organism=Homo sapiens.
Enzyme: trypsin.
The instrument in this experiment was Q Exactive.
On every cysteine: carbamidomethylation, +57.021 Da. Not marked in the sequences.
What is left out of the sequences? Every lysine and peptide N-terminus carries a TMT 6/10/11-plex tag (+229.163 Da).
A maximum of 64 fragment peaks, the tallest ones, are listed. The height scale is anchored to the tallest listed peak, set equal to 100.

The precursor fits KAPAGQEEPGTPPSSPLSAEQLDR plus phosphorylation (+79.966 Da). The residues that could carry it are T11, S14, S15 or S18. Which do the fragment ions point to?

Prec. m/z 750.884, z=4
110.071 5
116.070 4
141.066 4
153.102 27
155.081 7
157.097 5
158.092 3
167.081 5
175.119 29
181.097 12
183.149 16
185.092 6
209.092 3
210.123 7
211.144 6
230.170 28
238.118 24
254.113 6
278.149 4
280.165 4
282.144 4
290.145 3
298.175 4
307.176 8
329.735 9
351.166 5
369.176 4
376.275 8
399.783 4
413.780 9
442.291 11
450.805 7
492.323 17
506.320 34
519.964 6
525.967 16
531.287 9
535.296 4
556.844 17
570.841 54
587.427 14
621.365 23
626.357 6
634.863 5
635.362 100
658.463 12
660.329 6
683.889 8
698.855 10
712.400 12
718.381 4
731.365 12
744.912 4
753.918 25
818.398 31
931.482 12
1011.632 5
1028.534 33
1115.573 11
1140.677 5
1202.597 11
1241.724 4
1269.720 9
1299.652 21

KAPAGQEEPGT[+79.9663]PPSSPLSAEQLDR, modified at T11. A fit to y13++ at 698.855 and y11 at 1202.597 is obtained with T11 and not with S14. The observation of y13++ at 698.855, y10 at 1115.573 and y11 at 1202.597 is consistent with T11 and inconsistent with S15. Fits T11, not S18: y7 at 818.398, y8 at 931.482 and y9 at 1028.534.

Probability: 99%
Peak labels:
y1: 175.119
y2: 290.145
y4: 531.287
y5: 660.329
y6: 731.365
y7: 818.398
y8: 931.482
y9: 1028.534
y10: 1115.573
y11: 1202.597
y12: 1299.652
y13++: 698.855
b1: 587.427
b2: 658.463
b2++: 329.735
b4++: 413.780
b5++: 442.291
b6: 1011.632
b6++: 506.320
b7: 1140.677
b7++: 570.841
b8: 1269.720
b8++: 635.362
b9++: 683.889
b10++: 712.400
y1-NH3: 158.092
b8-H2O++: 626.357
b11-H3PO4++: 753.918
a8: 1241.724
int. PG: 155.081
int. PS-CO: 157.097
int. PS-H2O: 167.081
int. PL-CO: 183.149
int. PS: 185.092
int. PL: 211.144
int. SPL-H2O: 280.165
int. PPS: 282.144
int. SPL: 298.175
int. PPSS: 369.176
cleaved tag: 230.170